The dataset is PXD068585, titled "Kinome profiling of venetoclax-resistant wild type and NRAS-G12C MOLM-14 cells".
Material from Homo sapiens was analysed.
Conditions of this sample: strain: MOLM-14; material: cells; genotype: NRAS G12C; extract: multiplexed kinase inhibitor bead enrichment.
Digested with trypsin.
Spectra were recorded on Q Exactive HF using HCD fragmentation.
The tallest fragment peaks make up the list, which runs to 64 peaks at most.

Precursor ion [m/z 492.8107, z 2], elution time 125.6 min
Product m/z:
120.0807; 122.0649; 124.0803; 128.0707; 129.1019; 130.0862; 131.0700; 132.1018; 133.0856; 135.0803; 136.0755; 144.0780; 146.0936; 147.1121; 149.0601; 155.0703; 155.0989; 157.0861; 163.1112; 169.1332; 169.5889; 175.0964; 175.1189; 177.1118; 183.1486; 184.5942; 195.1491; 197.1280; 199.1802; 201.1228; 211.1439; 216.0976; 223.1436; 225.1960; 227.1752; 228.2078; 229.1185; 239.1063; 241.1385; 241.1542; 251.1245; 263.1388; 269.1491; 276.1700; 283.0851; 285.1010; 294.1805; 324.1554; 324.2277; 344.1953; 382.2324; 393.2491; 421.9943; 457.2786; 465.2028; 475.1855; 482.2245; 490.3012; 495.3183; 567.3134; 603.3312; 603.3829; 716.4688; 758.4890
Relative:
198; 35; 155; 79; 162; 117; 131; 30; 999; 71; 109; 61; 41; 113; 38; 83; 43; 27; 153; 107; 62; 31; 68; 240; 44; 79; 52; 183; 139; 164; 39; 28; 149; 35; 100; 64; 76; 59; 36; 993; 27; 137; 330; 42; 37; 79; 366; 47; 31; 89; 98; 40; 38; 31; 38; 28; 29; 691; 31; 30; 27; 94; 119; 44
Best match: (+26)-EILIPVFK
Certainty: 90%
PTMs: an acetaldehyde adduct on the N-terminus
Error: +1.3 ppm
Share of listed intensity explained: 54%
Residues whose order the peaks leave open: E1-I2
Fragment matches:
147.1121,y1
294.1805,y2
393.2491,y3
490.3012,y4
603.3829,y5
716.4688,y6
269.1491,b2
382.2324,b3
495.3183,b4
129.1019,y1-H2O
130.0862,y1-NH3
276.1700,y2-H2O
128.0707,a1
241.1542,a2
169.1332,internal-PV-CO
183.1486,internal-IP-CO
197.1280,internal-PV
199.1802,internal-IL-CO
211.1439,internal-IP
227.1752,internal-IL
324.2277,internal-LIP
344.1953,internal-PVF
457.2786,internal-IPVF
120.0807,F immonium